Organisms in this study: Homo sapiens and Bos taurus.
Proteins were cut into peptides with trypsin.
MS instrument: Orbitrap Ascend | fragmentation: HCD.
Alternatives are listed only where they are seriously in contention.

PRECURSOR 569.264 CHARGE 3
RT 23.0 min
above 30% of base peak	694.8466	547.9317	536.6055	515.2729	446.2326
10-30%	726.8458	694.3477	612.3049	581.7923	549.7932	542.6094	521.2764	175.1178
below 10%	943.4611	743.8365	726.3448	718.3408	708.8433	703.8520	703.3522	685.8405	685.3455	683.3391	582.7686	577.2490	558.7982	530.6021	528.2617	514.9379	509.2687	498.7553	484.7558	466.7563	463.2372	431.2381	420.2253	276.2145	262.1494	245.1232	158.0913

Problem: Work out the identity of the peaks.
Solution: 158.0913: y1-NH3 | 175.1178: y1 | 245.1232: y2-NH3 | 262.1494: y2 | 420.2253: y8-H3PO4++ | 446.2326: y4 | 463.2372: b5++ | 498.7553: b6++ | 528.2617: y10-H3PO4++ | 536.6055: parent-H3PO4+++ | 547.9317: parent-CH4SO+++ | 577.2490: y10++ | 581.7923: b8-H3PO4++ | 612.3049: y6-H3PO4 | 683.3391: y7-H3PO4

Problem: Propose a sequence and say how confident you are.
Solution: {"[+304.2071]-M[+15.9949]TSERAPS[+79.9663]PSSR": "high"}

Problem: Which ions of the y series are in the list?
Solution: y1, y2, y4 and y10.

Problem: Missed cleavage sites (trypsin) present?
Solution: The count is 1, after R5.

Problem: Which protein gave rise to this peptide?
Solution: Serine/arginine repetitive matrix protein 2 (SRRM2, Q9UQ35, Homo sapiens), residues 2419 to 2430.

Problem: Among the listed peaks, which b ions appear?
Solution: b5 and b6.